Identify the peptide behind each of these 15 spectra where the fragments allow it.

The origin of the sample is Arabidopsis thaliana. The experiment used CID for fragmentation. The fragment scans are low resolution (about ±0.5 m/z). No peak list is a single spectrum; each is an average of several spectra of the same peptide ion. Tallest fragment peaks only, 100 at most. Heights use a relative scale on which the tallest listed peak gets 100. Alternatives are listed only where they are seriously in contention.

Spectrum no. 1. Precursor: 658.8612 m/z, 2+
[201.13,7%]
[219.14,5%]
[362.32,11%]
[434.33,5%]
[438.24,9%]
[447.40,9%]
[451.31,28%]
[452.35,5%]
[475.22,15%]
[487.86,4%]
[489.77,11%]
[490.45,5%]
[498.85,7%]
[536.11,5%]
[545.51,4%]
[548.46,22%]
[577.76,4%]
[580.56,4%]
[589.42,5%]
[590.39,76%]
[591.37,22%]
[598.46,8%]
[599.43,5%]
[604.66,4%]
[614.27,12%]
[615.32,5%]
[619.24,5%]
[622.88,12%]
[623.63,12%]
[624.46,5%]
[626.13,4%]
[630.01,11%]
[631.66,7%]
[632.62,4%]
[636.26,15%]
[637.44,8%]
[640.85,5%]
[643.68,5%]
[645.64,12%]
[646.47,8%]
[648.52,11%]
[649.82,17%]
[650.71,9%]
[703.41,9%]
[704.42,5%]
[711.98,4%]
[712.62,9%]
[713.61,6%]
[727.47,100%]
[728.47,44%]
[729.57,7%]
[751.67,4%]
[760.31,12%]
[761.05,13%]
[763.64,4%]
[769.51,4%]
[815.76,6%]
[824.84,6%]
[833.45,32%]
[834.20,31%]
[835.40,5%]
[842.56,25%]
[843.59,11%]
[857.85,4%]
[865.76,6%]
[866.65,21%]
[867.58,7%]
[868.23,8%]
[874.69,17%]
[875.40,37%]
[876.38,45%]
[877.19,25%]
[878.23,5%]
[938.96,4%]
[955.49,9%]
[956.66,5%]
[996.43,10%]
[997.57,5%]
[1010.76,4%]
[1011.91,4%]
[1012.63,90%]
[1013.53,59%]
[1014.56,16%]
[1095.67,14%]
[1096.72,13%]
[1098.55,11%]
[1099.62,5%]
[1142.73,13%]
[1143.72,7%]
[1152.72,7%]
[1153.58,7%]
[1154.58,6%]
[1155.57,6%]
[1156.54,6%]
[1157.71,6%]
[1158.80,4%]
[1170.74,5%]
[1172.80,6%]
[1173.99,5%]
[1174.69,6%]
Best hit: [iTRAQ8plex]-GIDLYFER (99%)
Calculated monoisotopic mass: 1315.7079 Da
Protein's organism: Arabidopsis thaliana
Order taken from the database: F6-E7
Fragment ions: y3 (451.31); y4 (614.27); y5 (727.47); y6 (842.56); y7 (955.49); b1 (362.32); b2 (475.22); b3 (590.39); b4 (703.41); b5 (866.65); b7 (1142.73); y3-NH3 (434.33); a2 (447.40); prec-H2O(2+) (649.82); y3 iso1 (452.35); b3 iso1 (591.37); y4 iso1 (615.32); b4 iso1 (704.42); y5 iso1 (728.47); y6 iso1 (843.59); b5 iso1 (867.58); y7 iso1 (956.66); b7 iso1 (1143.72)

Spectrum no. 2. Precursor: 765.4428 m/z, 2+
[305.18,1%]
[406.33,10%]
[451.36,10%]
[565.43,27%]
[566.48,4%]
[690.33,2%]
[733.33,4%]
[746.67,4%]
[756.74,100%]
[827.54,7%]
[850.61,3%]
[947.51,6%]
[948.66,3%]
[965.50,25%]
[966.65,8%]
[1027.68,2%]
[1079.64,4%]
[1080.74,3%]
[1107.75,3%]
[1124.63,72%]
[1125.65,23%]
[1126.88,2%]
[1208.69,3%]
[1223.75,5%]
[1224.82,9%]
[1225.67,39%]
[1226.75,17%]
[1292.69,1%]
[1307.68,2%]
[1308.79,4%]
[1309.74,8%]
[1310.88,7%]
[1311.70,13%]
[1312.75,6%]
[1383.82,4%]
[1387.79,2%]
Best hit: [iTRAQ8plex]-TPTVFDNK[iTRAQ8plex] (99%)
Calculated monoisotopic mass: 1528.8711 Da
Order taken from the database: T3-V4
Fragment ions: y1 (451.36); y2 (565.43); y4 (827.54); y6 (1027.68); y7 (1124.63); b1 (406.33); b5 (850.61); b6 (965.50); b7 (1079.64); y7-NH3 (1107.75); b6-H2O (947.51); prec-H2O(2+) (756.74); y2 iso1 (566.48); b6-H2O iso1 (948.66); b6 iso1 (966.65); b7 iso1 (1080.74); y7 iso1 (1125.65)

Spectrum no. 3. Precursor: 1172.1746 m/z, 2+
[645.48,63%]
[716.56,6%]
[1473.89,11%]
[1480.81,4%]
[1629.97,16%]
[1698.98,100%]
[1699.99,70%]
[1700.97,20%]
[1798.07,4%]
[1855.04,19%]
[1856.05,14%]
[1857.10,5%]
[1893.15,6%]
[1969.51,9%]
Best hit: [iTRAQ8plex]-AIGVPEPLSVFVDTYK[iTRAQ8plex] (90%)
Calculated monoisotopic mass: 2342.3347 Da
Protein's organism: Arabidopsis thaliana
Order taken from the database: A1-I2, P5-Y15
Fragment ions: y12 (1698.98); y13 (1798.07); y14 (1855.04); b4 (645.48); b15 (1893.15); y12 iso1 (1699.99); y14 iso1 (1856.05)

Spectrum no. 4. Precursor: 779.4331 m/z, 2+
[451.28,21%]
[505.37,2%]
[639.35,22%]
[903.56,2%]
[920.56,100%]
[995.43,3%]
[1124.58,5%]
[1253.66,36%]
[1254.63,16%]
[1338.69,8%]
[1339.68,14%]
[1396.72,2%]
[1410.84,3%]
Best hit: [iTRAQ8plex]-MSDPQMIK[iTRAQ8plex] (90%)
Calculated monoisotopic mass: 1556.8516 Da
Protein's organism: Arabidopsis thaliana
Order taken from the database: M1-D3, P4-I7
Fragment ions: y1 (451.28); y5 (920.56); y5-NH3 (903.56); b2-H2O (505.37)

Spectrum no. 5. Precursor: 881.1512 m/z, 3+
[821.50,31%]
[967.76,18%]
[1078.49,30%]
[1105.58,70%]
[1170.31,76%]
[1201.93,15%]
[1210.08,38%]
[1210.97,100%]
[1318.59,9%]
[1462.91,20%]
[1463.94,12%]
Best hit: [iTRAQ8plex]-VSSTEALIDELTQELEQK[iTRAQ8plex] (60%)
Fragment ions: y4 (821.50); y6 (1078.49); b8 (1105.58); b11 (1462.91); b15(2+) (967.76); b11 iso1 (1463.94)

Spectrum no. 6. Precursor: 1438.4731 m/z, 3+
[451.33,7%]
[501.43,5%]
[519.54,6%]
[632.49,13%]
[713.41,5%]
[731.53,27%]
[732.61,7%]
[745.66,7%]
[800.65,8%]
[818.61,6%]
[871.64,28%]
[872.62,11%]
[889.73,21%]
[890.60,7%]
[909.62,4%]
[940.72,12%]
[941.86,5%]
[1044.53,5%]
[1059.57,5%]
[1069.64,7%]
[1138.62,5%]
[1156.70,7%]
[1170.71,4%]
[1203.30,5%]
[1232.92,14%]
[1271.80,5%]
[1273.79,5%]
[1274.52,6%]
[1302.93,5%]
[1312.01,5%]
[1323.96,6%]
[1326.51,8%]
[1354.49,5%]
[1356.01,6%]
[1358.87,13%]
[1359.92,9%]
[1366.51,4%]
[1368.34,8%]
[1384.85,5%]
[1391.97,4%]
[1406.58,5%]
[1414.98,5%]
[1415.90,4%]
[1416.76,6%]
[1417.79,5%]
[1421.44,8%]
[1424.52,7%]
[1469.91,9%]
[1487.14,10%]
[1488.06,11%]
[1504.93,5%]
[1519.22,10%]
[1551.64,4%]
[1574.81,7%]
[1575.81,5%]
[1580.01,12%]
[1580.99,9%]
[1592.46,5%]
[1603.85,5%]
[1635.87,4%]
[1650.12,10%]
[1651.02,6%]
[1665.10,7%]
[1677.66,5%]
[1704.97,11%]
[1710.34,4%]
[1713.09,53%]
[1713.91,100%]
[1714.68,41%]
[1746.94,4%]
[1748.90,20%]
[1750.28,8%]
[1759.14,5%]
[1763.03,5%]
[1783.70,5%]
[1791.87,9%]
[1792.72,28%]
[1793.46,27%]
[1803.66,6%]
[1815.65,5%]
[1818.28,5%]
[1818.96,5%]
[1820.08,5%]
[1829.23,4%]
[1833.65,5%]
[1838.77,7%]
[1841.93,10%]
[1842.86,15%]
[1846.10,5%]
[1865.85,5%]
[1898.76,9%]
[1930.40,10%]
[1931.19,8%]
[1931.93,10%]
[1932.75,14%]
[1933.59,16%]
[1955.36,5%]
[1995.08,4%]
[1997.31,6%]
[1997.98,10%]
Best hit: [iTRAQ8plex]-TLLVSAPGLGQYVSGAILFEETLYQSTTEGK[iTRAQ8plex]K[iTRAQ8plex] (99%)
Calculated monoisotopic mass: 4312.3974 Da
Protein's organism: Arabidopsis thaliana
Order taken from the database: T1-L2, P7-G8, G10-Q11, S14-A16, I17-T22, Y24-Q25, T28-E29, G30-K31
Fragment ions: y1 (451.33); y3 (940.72); y5 (1170.71); y6 (1271.80); y7 (1358.87); y9 (1650.12); y10 (1763.03); y19(2+) (1356.01); y21(2+) (1487.14); y24(2+) (1635.87); y26(2+) (1713.09); y27(2+) (1748.90); y28(2+) (1791.87); y29(2+) (1841.93); b2 (519.54); b3 (632.49); b4 (731.53); b5 (818.61); b6 (889.73); b9 (1156.70); b12 (1504.93); b13 (1603.85); b16 (1818.96); b31(2+) (1931.93); y11-H2O (1846.10); b2-H2O (501.43); b5-H2O (800.65); b6-H2O (871.64); b4 iso1 (732.61); b6-H2O iso1 (872.62); b6 iso1 (890.60); y3 iso1 (941.86); y7 iso1 (1359.92); y9 iso1 (1651.02); b16 iso1 (1820.08)

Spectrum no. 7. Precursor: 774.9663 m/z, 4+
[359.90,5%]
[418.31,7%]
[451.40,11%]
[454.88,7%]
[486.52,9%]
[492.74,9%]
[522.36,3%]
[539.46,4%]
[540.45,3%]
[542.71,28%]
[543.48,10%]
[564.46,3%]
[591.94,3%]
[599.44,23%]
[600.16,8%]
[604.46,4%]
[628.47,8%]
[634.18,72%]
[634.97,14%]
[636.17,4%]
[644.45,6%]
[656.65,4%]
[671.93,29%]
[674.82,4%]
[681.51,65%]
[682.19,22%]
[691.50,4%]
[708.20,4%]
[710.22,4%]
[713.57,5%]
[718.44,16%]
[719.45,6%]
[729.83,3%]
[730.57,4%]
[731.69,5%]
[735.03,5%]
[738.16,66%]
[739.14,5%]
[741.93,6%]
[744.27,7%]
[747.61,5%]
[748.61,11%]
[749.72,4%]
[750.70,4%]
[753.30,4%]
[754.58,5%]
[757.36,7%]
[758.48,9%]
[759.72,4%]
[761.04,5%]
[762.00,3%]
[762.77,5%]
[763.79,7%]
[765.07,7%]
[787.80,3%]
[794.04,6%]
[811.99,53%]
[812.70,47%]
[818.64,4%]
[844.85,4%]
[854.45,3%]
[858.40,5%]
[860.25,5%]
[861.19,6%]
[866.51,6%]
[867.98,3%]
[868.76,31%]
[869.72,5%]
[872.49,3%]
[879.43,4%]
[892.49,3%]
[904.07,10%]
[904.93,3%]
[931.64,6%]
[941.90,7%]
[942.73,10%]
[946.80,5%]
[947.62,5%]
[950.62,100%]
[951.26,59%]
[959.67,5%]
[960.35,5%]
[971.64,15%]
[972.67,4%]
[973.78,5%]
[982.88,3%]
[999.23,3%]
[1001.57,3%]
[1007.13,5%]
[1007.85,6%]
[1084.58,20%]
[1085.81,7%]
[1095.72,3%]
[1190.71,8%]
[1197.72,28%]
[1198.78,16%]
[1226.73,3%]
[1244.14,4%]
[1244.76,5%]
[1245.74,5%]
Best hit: [iTRAQ8plex]-ETPPELILPDNVLPGGK[iTRAQ8plex]PVAK[iTRAQ8plex] (99%)
Calculated monoisotopic mass: 3095.8363 Da
Protein's organism: Arabidopsis thaliana
Order taken from the database: E1-E5, P9-V12, P14-K17, P18-V19
Fragment ions: y1 (451.40); y2 (522.36); y4 (718.44); y8(2+) (681.51); y9(2+) (738.16); y13(2+) (950.62); y13(3+) (634.18); y14(3+) (671.93); b5 (858.40); b6 (971.64); b6(2+) (486.52); b7 (1084.58); b8 (1197.72); b8(2+) (599.44); b12(2+) (811.99); b13(2+) (868.76); y4 iso1 (719.45); b6 iso1 (972.67); b8 iso1 (1198.78)

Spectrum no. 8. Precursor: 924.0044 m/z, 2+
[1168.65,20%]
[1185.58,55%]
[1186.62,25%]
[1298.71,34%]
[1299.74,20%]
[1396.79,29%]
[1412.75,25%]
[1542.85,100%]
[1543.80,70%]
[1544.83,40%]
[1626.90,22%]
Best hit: [iTRAQ8plex]-MLIC[Carbamidomethyl]GSEGPFK[iTRAQ8plex] (90%)
Calculated monoisotopic mass: 1845.9942 Da
Order taken from the database: M1-L2, C4-F10
Fragment ions: y8 (1185.58); y9 (1298.71); b10 (1396.79); y8-NH3 (1168.65); y8 iso1 (1186.62); y9 iso1 (1299.74)

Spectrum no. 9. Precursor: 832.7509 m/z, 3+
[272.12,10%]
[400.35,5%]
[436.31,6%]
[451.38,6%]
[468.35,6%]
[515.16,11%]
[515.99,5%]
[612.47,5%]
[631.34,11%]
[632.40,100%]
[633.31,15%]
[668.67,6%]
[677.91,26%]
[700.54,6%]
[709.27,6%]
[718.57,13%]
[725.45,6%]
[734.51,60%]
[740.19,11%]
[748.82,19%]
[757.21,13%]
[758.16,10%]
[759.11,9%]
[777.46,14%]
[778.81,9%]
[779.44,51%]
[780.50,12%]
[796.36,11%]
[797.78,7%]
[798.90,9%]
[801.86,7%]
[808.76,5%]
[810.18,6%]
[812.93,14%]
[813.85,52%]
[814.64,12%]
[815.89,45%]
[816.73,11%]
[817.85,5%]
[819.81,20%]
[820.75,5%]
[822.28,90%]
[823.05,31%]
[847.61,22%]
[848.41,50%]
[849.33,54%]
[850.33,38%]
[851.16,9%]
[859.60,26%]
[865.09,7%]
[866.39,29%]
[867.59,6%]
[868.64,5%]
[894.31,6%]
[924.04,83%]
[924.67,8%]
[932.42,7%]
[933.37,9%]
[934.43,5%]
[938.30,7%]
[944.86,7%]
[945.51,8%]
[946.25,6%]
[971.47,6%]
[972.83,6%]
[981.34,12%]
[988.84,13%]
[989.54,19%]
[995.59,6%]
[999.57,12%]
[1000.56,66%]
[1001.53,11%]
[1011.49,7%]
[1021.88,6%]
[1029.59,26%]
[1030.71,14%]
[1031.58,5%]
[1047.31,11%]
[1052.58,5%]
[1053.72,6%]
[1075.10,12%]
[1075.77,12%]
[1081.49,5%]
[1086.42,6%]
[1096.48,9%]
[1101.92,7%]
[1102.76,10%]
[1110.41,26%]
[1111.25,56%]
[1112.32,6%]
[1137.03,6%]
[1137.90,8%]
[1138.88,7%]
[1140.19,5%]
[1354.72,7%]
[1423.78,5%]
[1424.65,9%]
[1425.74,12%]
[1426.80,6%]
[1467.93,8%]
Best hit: [iTRAQ8plex]-SDGSYSVPSGLIYSFPVTC[Carbamidomethyl]R (99%)
Calculated monoisotopic mass: 2495.2309 Da
Protein's organism: Arabidopsis thaliana
Order taken from the database: S1-D2, G3-S6, S9-L11, P16-V17, T18-R20
Fragment ions: y3 (436.31); y5 (632.40); y6 (779.44); y7 (866.39); y8 (1029.59); y12(2+) (700.54); y13(2+) (748.82); y14(2+) (798.90); y18(2+) (995.59); b7 (1000.56); b11 (1354.72); b11(2+) (677.91); b12 (1467.93); b12(2+) (734.51); b13(2+) (815.89); b14(2+) (859.60); b15(2+) (933.37); y8-H2O (1011.49); b5-H2O (796.36); b10-H2O(2+) (612.47); b12-H2O(2+) (725.45); y5 iso1 (633.31); y6 iso1 (780.50); y7 iso1 (867.59); b7 iso1 (1001.53); y8 iso1 (1030.71)

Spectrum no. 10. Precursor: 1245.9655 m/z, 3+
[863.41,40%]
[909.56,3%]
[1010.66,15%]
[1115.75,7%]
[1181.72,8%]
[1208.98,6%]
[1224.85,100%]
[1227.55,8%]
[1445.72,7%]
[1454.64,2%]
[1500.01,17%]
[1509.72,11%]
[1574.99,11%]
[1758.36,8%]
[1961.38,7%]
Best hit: [iTRAQ8plex]-GSEIGDFLTM[Oxidation]HPAVNC[Carbamidomethyl]ISFTGGDTGISISK[iTRAQ8plex] (60%)
Fragment ions: y9 (1181.72); y16 (1961.38); y23(3+) (909.56); b6 (863.41); b7 (1010.66); b9 (1224.85); b26(2+) (1500.01)

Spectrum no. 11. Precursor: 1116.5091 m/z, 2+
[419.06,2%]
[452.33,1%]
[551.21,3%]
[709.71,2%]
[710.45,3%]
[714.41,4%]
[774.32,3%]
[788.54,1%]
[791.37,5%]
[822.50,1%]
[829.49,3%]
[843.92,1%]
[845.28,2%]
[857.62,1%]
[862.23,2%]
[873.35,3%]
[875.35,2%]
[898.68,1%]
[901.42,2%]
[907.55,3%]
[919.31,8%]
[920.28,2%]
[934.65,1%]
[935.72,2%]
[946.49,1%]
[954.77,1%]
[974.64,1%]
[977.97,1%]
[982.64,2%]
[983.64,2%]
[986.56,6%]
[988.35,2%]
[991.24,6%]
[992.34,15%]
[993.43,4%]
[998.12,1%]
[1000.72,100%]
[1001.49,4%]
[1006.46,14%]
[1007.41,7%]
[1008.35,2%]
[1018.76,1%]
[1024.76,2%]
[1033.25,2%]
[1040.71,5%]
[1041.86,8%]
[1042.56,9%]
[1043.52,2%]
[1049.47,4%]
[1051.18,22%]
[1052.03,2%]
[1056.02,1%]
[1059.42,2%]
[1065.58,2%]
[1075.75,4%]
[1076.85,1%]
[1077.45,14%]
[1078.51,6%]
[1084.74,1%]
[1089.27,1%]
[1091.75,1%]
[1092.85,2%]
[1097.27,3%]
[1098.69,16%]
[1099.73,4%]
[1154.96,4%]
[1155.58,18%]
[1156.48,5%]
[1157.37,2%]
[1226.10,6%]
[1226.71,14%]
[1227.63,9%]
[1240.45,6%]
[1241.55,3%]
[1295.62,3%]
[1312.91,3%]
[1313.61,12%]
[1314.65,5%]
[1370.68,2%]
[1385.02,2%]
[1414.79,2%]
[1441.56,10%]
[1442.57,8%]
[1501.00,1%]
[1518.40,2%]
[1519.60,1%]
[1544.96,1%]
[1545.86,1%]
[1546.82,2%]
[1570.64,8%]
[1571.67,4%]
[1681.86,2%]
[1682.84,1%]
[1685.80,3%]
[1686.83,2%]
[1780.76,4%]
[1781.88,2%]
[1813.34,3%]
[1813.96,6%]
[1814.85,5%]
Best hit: [iTRAQ8plex]-M[Oxidation]VYDYYASGAEDQWTL (99%)
Calculated monoisotopic mass: 2231.0036 Da
Order taken from the database: Q13-L16
Fragment ions: y6 (791.37); y8 (919.31); y9 (1006.46); y10 (1077.45); y11 (1240.45); y15 (1780.76); b2 (551.21); b3 (714.41); b4 (829.49); b5 (992.34); b6 (1155.58); b7 (1226.71); b8 (1313.61); b9 (1370.68); b10 (1441.56); b11 (1570.64); b12 (1685.80); y6-NH3 (774.32); y10-H2O (1059.42); b8-H2O (1295.62); y8 iso1 (920.28); b5 iso1 (993.43); y9 iso1 (1007.41); y10 iso1 (1078.51); b6 iso1 (1156.48); b7 iso1 (1227.63); y11 iso1 (1241.55); b8 iso1 (1314.65); b10 iso1 (1442.57); b11 iso1 (1571.67); b12 iso1 (1686.83); y15 iso1 (1781.88)

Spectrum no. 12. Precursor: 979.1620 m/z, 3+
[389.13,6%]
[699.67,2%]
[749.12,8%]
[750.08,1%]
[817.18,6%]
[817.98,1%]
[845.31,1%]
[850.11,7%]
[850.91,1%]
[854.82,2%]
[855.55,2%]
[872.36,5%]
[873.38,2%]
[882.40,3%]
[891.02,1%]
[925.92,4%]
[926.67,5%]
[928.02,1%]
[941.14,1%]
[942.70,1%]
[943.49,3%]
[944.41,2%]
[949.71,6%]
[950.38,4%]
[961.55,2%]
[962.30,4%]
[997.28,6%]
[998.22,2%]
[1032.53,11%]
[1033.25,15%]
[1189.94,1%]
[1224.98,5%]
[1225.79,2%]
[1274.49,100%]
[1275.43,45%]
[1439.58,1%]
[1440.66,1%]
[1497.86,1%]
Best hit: [iTRAQ8plex]-AVEIHHGWYVPDAAAAAPSEAVPMAA (90%)
Calculated monoisotopic mass: 2934.4641 Da
Protein's organism: Arabidopsis thaliana
Order taken from the database: A1-V10, P11-A15, P18-A21, P23-A25
Fragment ions: y4 (389.13); y9 (872.36); y10 (943.49); y16 (1439.58); b10(2+) (749.12); b15(2+) (961.55); b16(2+) (997.28); b21(2+) (1224.98); b22(2+) (1274.49); b22(3+) (850.11); b25(3+) (949.71); b17(2+) or y21-H2O(2+) (1032.53); y9 iso1 (873.38); y10 iso1 (944.41); y16 iso1 (1440.66)

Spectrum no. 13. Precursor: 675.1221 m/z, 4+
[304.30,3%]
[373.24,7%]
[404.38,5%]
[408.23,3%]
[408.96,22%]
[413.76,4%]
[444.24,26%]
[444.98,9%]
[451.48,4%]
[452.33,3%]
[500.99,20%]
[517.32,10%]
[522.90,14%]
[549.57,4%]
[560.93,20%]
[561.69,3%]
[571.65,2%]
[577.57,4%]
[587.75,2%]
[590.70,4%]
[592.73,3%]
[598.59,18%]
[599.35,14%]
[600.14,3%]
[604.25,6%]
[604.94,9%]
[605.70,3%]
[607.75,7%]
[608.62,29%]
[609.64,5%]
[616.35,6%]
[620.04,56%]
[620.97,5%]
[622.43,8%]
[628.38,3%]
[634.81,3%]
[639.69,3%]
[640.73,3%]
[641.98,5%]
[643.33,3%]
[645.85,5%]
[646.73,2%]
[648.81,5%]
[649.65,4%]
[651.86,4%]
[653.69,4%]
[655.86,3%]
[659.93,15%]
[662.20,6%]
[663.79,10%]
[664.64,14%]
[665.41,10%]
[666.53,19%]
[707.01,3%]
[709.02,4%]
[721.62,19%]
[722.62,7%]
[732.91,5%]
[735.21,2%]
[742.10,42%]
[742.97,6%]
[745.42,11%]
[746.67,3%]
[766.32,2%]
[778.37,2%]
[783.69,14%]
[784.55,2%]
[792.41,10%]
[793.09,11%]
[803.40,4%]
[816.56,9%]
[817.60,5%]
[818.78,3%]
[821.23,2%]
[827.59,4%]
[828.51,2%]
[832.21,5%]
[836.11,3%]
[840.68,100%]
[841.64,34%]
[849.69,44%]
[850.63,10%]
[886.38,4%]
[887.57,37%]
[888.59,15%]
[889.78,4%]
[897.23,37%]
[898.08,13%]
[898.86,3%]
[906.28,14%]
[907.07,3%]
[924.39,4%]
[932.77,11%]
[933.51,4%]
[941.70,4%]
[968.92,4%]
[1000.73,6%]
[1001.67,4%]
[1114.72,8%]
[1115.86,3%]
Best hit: [iTRAQ8plex]-VIVEAALNTEDPQYQDK[iTRAQ8plex]R (99%)
Calculated monoisotopic mass: 2696.4595 Da
Order taken from the database: E10-D11, P12-R18
Fragment ions: y7(2+) (620.04); y9(2+) (742.10); y10(2+) (792.41); y11(2+) (849.69); y12(2+) (906.28); b1 (404.38); b2 (517.32); b3 (616.35); b4 (745.42); b5 (816.56); b5(2+) (408.96); b6 (887.57); b7 (1000.73); b7(2+) (500.99); b8 (1114.72); b9(2+) (608.62); b11-H2O(2+) (721.62); b5 iso1 (817.60); b6 iso1 (888.59); b7 iso1 (1001.67); b8 iso1 (1115.86)

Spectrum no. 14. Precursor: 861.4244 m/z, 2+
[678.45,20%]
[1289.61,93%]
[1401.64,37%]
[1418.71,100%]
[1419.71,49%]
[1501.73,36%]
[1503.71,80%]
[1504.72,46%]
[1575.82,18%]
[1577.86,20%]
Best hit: [iTRAQ8plex]-QMIC[Carbamidomethyl]C[Carbamidomethyl]C[Carbamidomethyl]NK[iTRAQ8plex] (60%)
Fragment ions: y7 (1289.61)

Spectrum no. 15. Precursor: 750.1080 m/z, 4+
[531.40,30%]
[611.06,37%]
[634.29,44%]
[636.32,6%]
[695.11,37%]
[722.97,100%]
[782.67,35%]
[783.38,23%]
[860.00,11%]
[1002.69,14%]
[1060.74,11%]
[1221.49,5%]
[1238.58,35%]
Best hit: [iTRAQ8plex]-DRPNPSTGEWFPAPFDASSVDNMR (60%)
Fragment ions: y5 (634.29); y11 (1238.58); y23(3+) (860.00); b10(2+) (722.97); b15(2+) (1002.69); y11-NH3 (1221.49)